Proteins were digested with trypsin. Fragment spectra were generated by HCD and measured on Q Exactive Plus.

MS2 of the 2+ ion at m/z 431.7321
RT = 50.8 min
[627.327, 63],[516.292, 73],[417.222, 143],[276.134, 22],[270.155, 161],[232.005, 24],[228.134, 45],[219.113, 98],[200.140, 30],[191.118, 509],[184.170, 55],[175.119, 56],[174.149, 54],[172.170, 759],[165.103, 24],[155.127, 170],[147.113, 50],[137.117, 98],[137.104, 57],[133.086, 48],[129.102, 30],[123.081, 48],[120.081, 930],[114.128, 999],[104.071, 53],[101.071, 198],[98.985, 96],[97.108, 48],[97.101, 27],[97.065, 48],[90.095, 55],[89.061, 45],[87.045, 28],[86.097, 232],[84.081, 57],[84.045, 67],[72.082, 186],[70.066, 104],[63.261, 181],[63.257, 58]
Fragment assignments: 72.082 [immonium V]; 84.045 [immonium Q-NH3]; 101.071 [immonium Q]; 120.081 [immonium F]; 137.117 [y1-H2O]; 155.127 [y1]; 191.118 [a2]; 219.113 [b2]; 270.155 [y2]; 417.222 [y3]; 516.292 [y4]; 627.327 [y5-NH3]
Best match: AFQVFDK[Label:13C(6)15N(2)]
Reliability: 85%
Competing matches: something unlisted (15%)
Mods: a heavy SILAC label on K7
Calculated mass: 861.4476 Da
Precursor mass error: +2.4 ppm
Backbone bonds with an ion: 5 of 6
Measured neutral mass: 861.450 Da
Order taken from the database: A1-F2